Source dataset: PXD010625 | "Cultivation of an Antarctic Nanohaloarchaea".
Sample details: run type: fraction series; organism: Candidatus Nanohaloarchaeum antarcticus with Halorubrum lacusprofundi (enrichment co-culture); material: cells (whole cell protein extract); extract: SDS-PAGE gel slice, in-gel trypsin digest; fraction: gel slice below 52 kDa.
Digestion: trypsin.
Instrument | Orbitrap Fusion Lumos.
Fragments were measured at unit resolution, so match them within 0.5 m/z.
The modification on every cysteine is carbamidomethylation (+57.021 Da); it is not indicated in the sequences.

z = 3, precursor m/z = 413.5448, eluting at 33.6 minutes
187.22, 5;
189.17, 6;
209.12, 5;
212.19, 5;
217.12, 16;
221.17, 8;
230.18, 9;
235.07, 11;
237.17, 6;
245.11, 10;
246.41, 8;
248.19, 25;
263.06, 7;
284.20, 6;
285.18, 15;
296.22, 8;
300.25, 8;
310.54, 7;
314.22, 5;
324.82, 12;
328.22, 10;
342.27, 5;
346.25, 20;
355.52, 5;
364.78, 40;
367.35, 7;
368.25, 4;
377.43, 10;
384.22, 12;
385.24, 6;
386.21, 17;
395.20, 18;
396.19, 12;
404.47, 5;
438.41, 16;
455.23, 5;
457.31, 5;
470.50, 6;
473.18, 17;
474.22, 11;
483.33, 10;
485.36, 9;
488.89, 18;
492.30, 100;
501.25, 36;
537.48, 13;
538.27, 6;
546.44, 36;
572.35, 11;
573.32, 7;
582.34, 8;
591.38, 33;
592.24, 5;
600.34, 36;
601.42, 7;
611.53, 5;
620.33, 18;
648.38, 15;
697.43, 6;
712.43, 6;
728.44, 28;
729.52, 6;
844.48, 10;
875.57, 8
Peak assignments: 492.30 = y4 | 364.78 = y6++ | 546.44 = y9++ | 591.38 = y5 | 728.44 = y6 | 248.19 = y2 | 346.25 = b3-H2O | 488.89 = y8++ | 395.20 = y3 | 438.41 = y7++ | 648.38 = b5 | 324.82 = b5++ | 235.07 = a2 | 844.48 = b7 | 245.11 = b2-H2O | 230.18 = y2-H2O | 296.22 = y5++ | 875.57 = y7 | 263.06 = b2 | 729.52 = y6 M+1 | 592.24 = y5 M+1
Peptide: FDTFHVPFTK
ID confidence: 0.99
Elemental formula: C61H83N13O15
Monoisotopic mass: 1237.6132 Da
Cleavages seen: 8 of 9
Observed mass: 1237.613 Da